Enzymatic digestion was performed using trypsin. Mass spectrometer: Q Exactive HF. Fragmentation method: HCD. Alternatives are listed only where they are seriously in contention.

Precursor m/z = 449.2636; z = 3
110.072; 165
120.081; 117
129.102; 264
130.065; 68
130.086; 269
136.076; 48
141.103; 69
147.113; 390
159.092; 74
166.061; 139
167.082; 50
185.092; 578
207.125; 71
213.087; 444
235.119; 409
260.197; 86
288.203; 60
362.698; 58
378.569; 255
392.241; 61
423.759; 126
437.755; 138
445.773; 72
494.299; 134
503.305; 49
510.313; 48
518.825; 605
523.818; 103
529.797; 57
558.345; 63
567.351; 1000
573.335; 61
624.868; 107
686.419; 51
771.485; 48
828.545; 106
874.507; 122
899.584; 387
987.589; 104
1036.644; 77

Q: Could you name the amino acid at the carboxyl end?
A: Lysine (K).

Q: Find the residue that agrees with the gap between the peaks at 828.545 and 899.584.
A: The spacing of 71.039 matches alanine (A), whose residue mass is 71.037.

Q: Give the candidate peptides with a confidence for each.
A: PDPHALRLWLK
Reliability: high

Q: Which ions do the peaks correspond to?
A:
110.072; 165 [imm. H]
120.081; 117 [?]
129.102; 264 [y1-H2O]
130.065; 68 [?]
130.086; 269 [y1-NH3]
136.076; 48 [?]
141.103; 69 [?]
147.113; 390 [y1]
159.092; 74 [imm. W]
166.061; 139 [?]
167.082; 50 [?]
185.092; 578 [a2]
207.125; 71 [internal PH-CO]
213.087; 444 [b2]
235.119; 409 [internal PH]
260.197; 86 [y2]
288.203; 60 [?]
362.698; 58 [?]
378.569; 255 [y9+++]
392.241; 61 [?]
423.759; 126 [?]
437.755; 138 [?]
445.773; 72 [?]
494.299; 134 [?]
503.305; 49 [?]
510.313; 48 [y8-NH3++]
518.825; 605 [y8++]
523.818; 103 [?]
529.797; 57 [?]
558.345; 63 [?]
567.351; 1000 [y9++]
573.335; 61 [?]
624.868; 107 [y10++]
686.419; 51 [?]
771.485; 48 [?]
828.545; 106 [y6]
874.507; 122 [?]
899.584; 387 [y7]
987.589; 104 [?]
1036.644; 77 [y8]